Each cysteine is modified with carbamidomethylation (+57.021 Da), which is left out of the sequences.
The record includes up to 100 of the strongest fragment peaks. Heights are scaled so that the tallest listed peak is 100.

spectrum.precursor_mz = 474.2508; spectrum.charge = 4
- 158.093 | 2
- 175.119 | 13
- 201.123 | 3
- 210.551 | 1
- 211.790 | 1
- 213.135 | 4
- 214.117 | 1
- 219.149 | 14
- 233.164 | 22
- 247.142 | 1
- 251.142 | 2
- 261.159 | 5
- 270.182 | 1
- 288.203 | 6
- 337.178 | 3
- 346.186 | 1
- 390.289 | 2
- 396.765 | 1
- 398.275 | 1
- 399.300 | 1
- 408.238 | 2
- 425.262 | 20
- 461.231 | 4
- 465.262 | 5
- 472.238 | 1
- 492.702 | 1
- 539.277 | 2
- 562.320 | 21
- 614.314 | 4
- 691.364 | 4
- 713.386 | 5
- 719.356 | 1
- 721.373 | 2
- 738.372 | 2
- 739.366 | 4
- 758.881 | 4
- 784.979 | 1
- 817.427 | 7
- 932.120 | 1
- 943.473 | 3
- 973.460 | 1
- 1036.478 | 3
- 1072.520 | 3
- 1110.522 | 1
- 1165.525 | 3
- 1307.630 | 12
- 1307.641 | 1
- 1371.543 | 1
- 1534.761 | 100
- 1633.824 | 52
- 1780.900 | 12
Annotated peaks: y1 +R (175.119), y2 +L (288.203), y3 +H (425.262), y3^2 (213.135), y4 +H (562.320), y5 +E (691.364), y5^2 (346.186), y7^2 +TE (461.231), y8 +D (1036.478), y9 +E (1165.525), y10 +K(me) (1307.630), y13 +GGI (1534.761), y14 +V (1633.824), y15 +F (1780.900), b2 +IF (261.159), y1-17 (158.093), y3-17 (408.238), y5-18^2 (337.178), y13-18^2 (758.881), a2 (233.164), internal VGG (214.117), internal FV-28 (219.149), internal FV (247.142)
Proposed peptides:
1. IFVGGIK(me)EDTEEHHLR [45%]
2. LFVGGIK(me)EDTEEHHLR [45%]
These differ only by I and L, which have the same mass.
Observed mass: 1892.974 Da

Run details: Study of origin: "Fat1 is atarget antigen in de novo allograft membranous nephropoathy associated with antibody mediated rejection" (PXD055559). The material is from Homo sapiens. Sample details: material: kidney allograft glomeruli (laser-microdissected, FFPE). Peptides were generated by digestion with trypsin. Spectra from Q Exactive.